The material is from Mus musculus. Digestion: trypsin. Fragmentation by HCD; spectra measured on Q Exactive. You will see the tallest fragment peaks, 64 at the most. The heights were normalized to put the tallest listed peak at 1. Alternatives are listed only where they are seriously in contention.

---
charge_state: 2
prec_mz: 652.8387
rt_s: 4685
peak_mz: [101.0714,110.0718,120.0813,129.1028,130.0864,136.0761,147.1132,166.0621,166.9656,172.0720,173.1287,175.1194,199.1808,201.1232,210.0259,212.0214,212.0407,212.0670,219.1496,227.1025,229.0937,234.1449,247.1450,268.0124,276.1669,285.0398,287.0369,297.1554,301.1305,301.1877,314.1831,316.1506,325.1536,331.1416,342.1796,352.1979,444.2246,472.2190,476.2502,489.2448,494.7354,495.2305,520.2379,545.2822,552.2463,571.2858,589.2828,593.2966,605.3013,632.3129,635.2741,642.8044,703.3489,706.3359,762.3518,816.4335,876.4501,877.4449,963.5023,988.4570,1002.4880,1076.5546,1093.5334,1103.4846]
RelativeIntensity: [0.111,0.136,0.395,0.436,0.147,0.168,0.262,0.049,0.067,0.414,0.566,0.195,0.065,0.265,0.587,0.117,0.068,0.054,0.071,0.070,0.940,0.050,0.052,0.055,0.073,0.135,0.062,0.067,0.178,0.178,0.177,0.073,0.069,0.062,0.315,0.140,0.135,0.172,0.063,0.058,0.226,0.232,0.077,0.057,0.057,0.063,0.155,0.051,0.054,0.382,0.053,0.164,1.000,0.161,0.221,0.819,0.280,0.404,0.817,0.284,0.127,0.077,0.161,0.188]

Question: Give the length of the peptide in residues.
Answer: Peptide length = 12 residues.

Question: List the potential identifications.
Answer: NGGLFIASNQQR
Estimated confidence: 0.99
Alternatives: none

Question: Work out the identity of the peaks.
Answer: [(101.0714, "immonium Q"), (120.0813, "immonium F"), (172.0720, "b2"), (175.1194, "y1"), (212.0670, "b3-NH3"), (229.0937, "b3"), (314.1831, "a4"), (325.1536, "b4-NH3"), (342.1796, "b4"), (472.2190, "b5-NH3"), (489.2448, "b5"), (545.2822, "y4"), (632.3129, "y5"), (703.3489, "y6"), (816.4335, "y7"), (963.5023, "y8")]

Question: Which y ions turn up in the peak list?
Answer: y1, y4, y5, y6, y7 and y8.

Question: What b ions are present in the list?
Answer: b2, b3, b4 and b5.

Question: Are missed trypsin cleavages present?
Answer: Zero.